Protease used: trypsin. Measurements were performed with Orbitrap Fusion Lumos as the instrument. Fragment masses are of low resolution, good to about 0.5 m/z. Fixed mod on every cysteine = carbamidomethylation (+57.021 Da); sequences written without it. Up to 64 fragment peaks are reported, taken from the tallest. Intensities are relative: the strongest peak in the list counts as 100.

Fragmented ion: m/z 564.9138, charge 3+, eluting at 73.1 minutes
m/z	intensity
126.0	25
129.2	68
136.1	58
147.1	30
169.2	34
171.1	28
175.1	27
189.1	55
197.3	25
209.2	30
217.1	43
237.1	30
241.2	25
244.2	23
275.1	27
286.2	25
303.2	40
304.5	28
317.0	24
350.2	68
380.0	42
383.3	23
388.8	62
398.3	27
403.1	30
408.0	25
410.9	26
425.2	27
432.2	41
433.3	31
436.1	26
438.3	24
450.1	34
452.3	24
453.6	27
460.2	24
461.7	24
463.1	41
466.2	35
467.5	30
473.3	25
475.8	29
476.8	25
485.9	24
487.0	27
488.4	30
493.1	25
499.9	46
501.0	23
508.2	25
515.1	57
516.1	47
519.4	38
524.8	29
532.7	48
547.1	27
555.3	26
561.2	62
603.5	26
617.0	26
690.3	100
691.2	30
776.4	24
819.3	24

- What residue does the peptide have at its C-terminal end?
  R, that is, arginine.

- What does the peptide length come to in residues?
  13 residues long.

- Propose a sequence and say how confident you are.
  HVIIT[Phospho]DDEEEEQR [0.99]

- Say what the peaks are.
  y1 175.1 | a2 209.2 | b2 237.1 | y2 303.2 | b3 350.2 | b6++ 380.0 | b7-H3PO4++ 388.8 | y3 432.2 | prec-H3PO4+++ 532.7 | y4 561.2 | y5 690.3 | y5 isotope 691.2 | b7-H3PO4 776.4 | y6 819.3

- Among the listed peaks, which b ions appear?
  b2, b3 and b6.

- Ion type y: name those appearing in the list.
  y1, y2, y3, y4, y5 and y6.

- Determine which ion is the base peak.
  m/z 690.3: y5, the last 5 residues (EEEQR), charge 1+.